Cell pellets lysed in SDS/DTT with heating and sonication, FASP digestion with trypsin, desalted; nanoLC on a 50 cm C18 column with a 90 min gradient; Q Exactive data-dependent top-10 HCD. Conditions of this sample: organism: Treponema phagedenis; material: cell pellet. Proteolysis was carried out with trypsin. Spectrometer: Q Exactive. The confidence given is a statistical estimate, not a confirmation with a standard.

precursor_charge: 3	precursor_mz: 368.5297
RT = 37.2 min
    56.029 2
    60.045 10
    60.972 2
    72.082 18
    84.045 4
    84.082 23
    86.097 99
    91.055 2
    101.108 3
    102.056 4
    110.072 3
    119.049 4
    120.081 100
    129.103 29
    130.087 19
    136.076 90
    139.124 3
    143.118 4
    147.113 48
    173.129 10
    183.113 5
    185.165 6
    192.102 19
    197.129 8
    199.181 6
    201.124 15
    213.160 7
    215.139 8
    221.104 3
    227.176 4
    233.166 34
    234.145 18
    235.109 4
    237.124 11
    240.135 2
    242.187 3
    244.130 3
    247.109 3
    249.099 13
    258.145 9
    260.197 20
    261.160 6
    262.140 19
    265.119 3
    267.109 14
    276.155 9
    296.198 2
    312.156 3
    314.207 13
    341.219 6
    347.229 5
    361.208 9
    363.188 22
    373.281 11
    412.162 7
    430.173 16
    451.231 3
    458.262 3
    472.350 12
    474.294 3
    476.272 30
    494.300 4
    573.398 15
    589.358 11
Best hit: EHYLSLVDK
Confidence in the match: 99%
Calculated mass: 1102.5659 Da
Precursor error: +1.3 ppm
Share of listed intensity explained: 57%
Bond coverage: 6 of 8
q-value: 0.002
Protein match: tRNA-2-methylthio-N(6)-dimethylallyladenosine synthase (miaB, A0A0B7GV77)
Location: 293-301
Order taken from the database: E1-H2, L4-S5
Peak annotations: 86.097 imm. L/I; 136.076 imm. Y; 147.113 y1; 129.103 y1-H2O; 84.082 imm. K-NH3; 363.188 b6-H2O^2; 262.140 y2; 130.087 y1-NH3; 72.082 imm. V; 430.173 b3; 201.124 internal LS; 267.109 b2; 314.207 internal LSL; 249.099 b2-H2O; 60.045 imm. S; 173.129 internal LS-CO; 361.208 y3; 412.162 b3-H2O; 213.160 internal LV; 185.165 internal LV-CO; 183.113 internal LS-H2O; 84.045 imm. E-H2O; 102.056 a1; 110.072 imm. H; 474.294 y4; 101.108 imm. K; 244.130 y2-H2O; 296.198 internal LSL-H2O